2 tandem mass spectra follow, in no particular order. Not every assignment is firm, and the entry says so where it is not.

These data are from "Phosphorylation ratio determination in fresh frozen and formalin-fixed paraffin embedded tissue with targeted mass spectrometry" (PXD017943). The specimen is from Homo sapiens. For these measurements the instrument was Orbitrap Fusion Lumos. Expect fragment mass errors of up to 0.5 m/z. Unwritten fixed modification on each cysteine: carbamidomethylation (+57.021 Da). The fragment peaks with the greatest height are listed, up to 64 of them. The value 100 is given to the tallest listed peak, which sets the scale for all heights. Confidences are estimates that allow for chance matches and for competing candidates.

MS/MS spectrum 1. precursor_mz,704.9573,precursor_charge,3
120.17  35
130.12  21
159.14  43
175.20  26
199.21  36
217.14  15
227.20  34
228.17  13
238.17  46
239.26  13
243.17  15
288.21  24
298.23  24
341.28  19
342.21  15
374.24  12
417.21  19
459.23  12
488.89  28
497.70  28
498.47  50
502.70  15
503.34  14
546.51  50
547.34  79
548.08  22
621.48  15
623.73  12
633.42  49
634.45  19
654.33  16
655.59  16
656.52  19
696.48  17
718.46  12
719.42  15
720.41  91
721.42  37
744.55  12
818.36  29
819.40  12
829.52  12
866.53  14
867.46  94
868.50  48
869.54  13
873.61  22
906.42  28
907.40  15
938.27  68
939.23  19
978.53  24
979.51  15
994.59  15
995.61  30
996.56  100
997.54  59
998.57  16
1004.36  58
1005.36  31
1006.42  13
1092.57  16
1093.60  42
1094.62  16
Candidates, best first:
#1 GHS(ph)PEDDWIEFSSEEIR (99%)
Labelled peaks: 120.17 is immonium F, 159.14 is immonium W, 175.20 is y1, 288.21 is y2, 417.21 is y3, 459.23 is b4, 502.70 is b8(2+), 546.51 is y4, 623.73 is b10(2+), 633.42 is y5, 634.45 is y5 isotope, 720.41 is y6, 721.42 is y6 isotope, 818.36 is b7, 819.40 is b7 isotope, 867.46 is y7, 868.50 is y7 isotope, 906.42 is b8-H3PO4, 907.40 is b8-H3PO4 isotope, 978.53 is y8-H2O, 979.51 is y8-H2O isotope, 996.56 is y8, 997.54 is y8 isotope, 1004.36 is b8, 1005.36 is b8 isotope, 1092.57 is y9-NH3

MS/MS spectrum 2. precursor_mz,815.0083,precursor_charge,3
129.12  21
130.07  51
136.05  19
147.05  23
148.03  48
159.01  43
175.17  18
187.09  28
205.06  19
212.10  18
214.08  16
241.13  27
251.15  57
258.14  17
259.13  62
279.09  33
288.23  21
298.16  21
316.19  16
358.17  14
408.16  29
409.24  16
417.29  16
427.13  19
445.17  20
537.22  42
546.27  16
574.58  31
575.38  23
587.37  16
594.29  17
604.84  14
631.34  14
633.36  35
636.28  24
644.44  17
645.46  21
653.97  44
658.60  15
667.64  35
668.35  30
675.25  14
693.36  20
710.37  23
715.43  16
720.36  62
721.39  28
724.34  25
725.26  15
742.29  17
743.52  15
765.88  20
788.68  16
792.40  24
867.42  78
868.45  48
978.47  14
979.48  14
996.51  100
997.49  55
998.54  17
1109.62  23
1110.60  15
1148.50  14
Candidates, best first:
#1 SDKGHS(ph)PEDDWIEFSSEEIR (55%)
#2 S(ph)DKGHSPEDDWIEFSSEEIR (40%)
The site of the modification is ambiguous.
Labelled peaks (first sequence): 159.01 is immonium W, 175.17 is y1, 288.23 is y2, 417.29 is y3, 546.27 is y4, 574.58 is b10(2+), 594.29 is b6-H3PO4, 633.36 is y5, 667.64 is b11(2+), 675.25 is b6-NH3 or b12-H3PO4(2+), 720.36 is y6, 721.39 is y6 isotope, 724.34 is b12(2+), 788.68 is b13(2+), 867.42 is y7, 868.45 is y7 isotope, 978.47 is y8-H2O, 996.51 is y8, 997.49 is y8 isotope, 1109.62 is y9, 1110.60 is y9 isotope, 1148.50 is b10